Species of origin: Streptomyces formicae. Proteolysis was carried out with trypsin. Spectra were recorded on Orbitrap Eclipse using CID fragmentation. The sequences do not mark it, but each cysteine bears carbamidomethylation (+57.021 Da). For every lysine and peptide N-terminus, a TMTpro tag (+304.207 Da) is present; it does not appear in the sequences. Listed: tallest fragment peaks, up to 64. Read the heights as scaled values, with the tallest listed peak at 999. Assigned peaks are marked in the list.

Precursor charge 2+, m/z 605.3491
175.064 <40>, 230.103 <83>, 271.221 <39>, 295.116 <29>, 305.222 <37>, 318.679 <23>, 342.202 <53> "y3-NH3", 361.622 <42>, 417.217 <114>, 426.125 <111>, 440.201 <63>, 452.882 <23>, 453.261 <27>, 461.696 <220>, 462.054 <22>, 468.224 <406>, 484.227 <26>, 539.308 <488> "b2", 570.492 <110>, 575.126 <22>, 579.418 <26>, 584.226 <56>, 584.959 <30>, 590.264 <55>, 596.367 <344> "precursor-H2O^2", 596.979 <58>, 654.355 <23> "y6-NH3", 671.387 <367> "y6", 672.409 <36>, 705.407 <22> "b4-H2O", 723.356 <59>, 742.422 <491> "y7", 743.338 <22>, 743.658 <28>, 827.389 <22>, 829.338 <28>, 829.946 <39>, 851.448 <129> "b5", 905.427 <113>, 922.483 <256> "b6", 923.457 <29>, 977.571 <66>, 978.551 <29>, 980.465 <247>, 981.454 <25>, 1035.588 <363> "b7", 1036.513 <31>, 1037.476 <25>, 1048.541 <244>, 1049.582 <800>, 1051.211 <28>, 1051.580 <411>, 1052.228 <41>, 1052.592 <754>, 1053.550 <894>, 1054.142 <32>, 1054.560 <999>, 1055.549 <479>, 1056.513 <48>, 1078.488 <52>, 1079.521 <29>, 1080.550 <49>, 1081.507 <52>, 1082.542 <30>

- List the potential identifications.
  YAPSQALR
Assignment confidence: 99%

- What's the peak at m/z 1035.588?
  The annotation at m/z 1035.588 is b7, which stands for the first 7 residues (YAPSQAL), charge 1+.

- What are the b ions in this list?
  b2, b5, b6 and b7.

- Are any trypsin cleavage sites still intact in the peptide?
  No site was missed.